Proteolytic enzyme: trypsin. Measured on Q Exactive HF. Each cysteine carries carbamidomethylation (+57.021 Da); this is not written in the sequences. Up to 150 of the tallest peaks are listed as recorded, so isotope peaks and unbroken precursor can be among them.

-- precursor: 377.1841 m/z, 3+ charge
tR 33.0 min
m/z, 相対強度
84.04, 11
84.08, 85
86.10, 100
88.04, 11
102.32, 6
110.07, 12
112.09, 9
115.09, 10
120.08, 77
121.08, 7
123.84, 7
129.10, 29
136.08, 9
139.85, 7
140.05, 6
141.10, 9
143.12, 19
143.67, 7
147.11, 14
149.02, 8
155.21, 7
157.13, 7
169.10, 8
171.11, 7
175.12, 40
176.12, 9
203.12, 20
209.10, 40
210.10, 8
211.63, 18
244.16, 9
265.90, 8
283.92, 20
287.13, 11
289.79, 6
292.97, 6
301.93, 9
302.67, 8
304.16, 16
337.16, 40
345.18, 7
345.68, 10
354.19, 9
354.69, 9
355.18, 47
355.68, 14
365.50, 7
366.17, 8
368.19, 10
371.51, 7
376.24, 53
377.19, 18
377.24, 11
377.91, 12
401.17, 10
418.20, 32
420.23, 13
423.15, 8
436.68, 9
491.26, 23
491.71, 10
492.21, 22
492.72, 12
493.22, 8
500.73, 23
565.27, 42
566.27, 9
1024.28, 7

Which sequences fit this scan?
1) AHQIDFNER 0.99

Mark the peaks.
Imm-E-H2O: 84.04
Imm-L/I: 86.10
Imm-D: 88.04
Imm-H: 110.07
Imm-R-NH3: 112.09
Imm-F: 120.08
Imm-F+i: 121.08
y1: 175.12
y1+i: 176.12
b2: 209.10
y2-NH3: 287.13
y2: 304.16
b3: 337.16
prec-NH3(3+): 371.51
y3-NH3: 401.17
y3: 418.20
b5: 565.27